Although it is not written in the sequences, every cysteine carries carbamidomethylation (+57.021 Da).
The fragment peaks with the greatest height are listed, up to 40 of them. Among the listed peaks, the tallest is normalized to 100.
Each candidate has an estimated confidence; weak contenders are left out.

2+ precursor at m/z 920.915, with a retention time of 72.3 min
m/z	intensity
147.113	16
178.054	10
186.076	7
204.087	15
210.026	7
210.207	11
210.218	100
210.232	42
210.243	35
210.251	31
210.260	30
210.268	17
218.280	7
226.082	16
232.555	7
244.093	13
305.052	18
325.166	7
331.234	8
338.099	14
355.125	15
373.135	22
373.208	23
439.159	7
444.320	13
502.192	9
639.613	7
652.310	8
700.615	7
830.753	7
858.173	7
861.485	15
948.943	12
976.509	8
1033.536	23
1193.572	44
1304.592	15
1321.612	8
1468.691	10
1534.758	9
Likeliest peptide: ENEFQCGDGTCVLAIK
Match confidence: confident, 99%
PTMs: only the fixed ones | Intensity explained: 36% | Bond coverage: 10 of 15 | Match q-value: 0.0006 | Protein: Low-density lipoprotein receptor-related protein 8 (Lrp8, Q924X6) | Taxon: Mus musculus | Precursor neutral mass: 1839.815 Da
Peak labels: 147.113 y1, 226.082 b2-18, 244.093 b2, 331.234 y3, 355.125 b3-18, 373.135 b3, 444.320 y4, 502.192 b4-18, 652.310 y12-18(2+), 861.485 y8, 976.509 y9, 1033.536 y10, 1193.572 y11, 1304.592 y12-17, 1321.612 y12, 1468.691 y13

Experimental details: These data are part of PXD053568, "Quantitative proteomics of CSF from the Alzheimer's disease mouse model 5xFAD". Sample species: Mus musculus. Sample conditions: material: cerebrospinal fluid. Digestion: trypsin. Fragmentation by HCD; spectra measured on Q Exactive HF.